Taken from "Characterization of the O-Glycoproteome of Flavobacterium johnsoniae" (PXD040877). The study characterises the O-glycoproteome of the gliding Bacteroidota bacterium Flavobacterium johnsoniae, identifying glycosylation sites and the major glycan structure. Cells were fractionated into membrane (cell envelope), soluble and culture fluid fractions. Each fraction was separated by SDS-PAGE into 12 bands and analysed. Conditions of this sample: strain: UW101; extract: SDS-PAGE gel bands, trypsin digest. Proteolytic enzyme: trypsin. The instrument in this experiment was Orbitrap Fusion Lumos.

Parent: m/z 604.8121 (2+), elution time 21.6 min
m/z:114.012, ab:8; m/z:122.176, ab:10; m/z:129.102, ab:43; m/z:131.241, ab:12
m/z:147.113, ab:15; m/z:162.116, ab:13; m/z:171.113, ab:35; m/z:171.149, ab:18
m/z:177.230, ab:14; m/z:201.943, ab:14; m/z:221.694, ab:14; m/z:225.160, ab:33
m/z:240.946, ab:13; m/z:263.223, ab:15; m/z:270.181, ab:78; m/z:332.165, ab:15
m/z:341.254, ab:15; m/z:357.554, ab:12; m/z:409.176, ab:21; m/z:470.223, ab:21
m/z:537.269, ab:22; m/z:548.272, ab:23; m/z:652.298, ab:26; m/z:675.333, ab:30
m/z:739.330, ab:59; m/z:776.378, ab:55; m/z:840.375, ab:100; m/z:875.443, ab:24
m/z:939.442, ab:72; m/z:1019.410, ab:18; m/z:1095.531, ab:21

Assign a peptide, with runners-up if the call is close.
#1 IGVVTSN[Deamidated]KM[Oxidation]DK, probability 99%

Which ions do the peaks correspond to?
[(129.102, "y1-H2O"), (147.113, "y1"), (171.113, "b2"), (270.181, "b3"), (409.176, "y3"), (470.223, "y8++"), (537.269, "y4"), (548.272, "y10++"), (652.298, "y5"), (675.333, "y6-CH4SO"), (739.330, "y6"), (776.378, "y7-CH4SO"), (840.375, "y7"), (875.443, "y8-CH4SO"), (939.442, "y8"), (1095.531, "y10")]

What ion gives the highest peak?
The ion y7 gives the peak at m/z 840.375; it corresponds to the last 7 residues (TSNKMDK), charge 1+.

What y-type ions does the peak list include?
y1, y3, y4, y5, y6, y7, y8 and y10.

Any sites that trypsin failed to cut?
1, on the C-terminal side of K8.

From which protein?
Small ribosomal subunit protein uS17 (rpsQ, A5FMZ1), residues 12 to 22.